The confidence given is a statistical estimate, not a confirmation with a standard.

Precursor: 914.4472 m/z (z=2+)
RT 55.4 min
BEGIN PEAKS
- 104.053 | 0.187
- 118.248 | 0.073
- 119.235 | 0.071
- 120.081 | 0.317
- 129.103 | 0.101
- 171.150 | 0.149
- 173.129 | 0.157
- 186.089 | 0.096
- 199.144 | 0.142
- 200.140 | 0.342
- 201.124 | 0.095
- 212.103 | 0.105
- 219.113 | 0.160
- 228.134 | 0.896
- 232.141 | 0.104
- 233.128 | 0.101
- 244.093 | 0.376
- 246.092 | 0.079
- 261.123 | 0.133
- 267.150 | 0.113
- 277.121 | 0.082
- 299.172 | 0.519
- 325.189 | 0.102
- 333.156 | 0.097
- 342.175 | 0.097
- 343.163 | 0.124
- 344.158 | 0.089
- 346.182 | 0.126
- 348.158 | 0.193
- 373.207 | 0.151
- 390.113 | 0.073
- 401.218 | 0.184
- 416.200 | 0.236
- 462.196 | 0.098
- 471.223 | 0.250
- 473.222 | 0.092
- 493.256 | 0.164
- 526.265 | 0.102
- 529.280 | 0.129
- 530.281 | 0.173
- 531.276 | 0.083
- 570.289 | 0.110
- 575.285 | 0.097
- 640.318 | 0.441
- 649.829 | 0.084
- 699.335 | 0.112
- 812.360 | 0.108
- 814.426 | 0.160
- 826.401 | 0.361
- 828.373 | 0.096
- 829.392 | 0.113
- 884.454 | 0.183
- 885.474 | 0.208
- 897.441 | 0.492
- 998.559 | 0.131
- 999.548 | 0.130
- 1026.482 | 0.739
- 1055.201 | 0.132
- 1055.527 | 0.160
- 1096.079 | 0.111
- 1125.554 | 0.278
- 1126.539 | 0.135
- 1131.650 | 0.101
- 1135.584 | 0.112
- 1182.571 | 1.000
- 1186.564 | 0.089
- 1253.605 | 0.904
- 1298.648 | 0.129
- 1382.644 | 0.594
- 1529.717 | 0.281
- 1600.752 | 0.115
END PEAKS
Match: LNAFEAGVEAWFFNGR
Estimated confidence: firm, 99%
Elemental formula: C86H118N22O23
Calculated mass: 1826.8740 Da
Bond coverage: 13 of 15
From protein: TonB-dependent receptor plug (Celly_1371, F0RHT4)
Location: 733-748
Measured neutral mass: 1826.880 Da
Stretches of unproven order: L1-N2, G15-R16
Ion assignments:
imm F: 120.081
int. NA: 186.089
a2: 200.140
int. AF: 219.113
b2: 228.134
y2: 232.141
int. FE: 277.121
b3: 299.172
int. NAF: 333.156
y3: 346.182
int. AFE: 348.158
int. NAFE: 462.196
y4: 493.256
b5: 575.285
y5: 640.318
y6: 826.401
y7: 897.441
y8: 1026.482
y9: 1125.554
y10: 1182.571
y11: 1253.605
y12: 1382.644
y13: 1529.717
y14: 1600.752

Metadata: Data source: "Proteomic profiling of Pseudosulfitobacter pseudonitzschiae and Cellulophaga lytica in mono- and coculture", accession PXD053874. The study's record names Cellulophaga lytica and Pseudosulfitobacter pseudonitzschiae. The sample: material: cells from agar colonies; medium: RMAR agar (1.2% agar). enzyme=trypsin. Note that the data were acquired on Orbitrap Exploris 480 with HCD fragmentation.